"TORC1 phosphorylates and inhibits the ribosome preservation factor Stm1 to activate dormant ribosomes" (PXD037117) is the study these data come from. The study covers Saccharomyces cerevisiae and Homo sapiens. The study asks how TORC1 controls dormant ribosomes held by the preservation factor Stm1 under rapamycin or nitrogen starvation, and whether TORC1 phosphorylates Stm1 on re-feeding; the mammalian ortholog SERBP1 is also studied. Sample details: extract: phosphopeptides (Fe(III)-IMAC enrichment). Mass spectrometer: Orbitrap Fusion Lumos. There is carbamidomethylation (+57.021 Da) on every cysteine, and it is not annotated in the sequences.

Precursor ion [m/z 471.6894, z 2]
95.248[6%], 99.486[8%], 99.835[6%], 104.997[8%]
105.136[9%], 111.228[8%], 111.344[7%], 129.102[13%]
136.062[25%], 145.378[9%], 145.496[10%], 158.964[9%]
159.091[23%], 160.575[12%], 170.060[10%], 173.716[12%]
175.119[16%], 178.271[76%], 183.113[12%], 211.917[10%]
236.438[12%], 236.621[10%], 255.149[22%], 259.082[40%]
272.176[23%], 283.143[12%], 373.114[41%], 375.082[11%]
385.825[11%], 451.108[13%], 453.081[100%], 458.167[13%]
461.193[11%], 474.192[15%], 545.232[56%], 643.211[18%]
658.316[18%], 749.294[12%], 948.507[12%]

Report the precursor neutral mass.
Take the m/z, subtract 1.00728, multiply what remains by 2, and you get 941.364 Da.

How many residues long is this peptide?
Its length is 7 residues.

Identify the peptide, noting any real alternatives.
WLADS(ph)DR
How sure: very high

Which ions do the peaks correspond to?
y5-H3PO4	545.232
a2	272.176
imm W	159.091
y6-H3PO4	658.316
y5	643.211
y1	175.119
y4-H3PO4	474.192

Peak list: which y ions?
y1 and y5.

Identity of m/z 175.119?
The ion y1 accounts for m/z 175.119: the last residue (R), charge 1+.

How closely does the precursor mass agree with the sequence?
That is an error of -0.2 ppm, since the calculated m/z is 471.6895.